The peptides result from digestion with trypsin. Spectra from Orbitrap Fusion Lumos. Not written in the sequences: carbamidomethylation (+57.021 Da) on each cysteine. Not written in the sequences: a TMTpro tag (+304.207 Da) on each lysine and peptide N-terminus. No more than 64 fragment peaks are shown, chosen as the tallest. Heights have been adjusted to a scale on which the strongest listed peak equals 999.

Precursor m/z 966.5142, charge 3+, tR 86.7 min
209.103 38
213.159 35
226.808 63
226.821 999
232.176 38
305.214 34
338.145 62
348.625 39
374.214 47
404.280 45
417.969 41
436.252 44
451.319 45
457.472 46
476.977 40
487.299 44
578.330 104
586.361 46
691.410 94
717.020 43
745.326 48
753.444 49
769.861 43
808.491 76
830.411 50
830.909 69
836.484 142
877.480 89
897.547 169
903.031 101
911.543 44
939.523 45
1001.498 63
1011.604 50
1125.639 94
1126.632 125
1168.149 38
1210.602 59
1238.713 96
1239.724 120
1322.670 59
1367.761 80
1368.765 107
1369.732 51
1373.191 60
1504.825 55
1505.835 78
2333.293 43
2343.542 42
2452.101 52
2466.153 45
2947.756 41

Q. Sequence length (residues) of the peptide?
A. It has 25 residues.

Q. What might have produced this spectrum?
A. MAALGEMSGGIAHEINNPLTVIQAR, 99%

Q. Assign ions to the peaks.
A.
ion	m/z
y_3 +QAR	374.214
y_4 +I	487.299
y_5 +V	586.361
y_8 +PLT	897.547
y_9 +N	1011.604
y_10 +N	1125.639
y_11 +I	1238.713
y_12 +E	1367.761
y_13 +H	1504.825
b_1 +M	436.252
b_3 +AA	578.330
b_4 +L	691.410
b_6 +GE	877.480
b_11	1322.670
b_14++ +AHE	830.411
AHE internal	338.145
intact tag	305.214
b_14++ 13C	830.909
y_11 13C	1239.724
y_12 13C	1368.765
y_13 13C	1505.835

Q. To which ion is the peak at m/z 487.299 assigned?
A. m/z: 487.299 | Ion: y_4 | Description: the last 4 residues (IQAR), charge 1+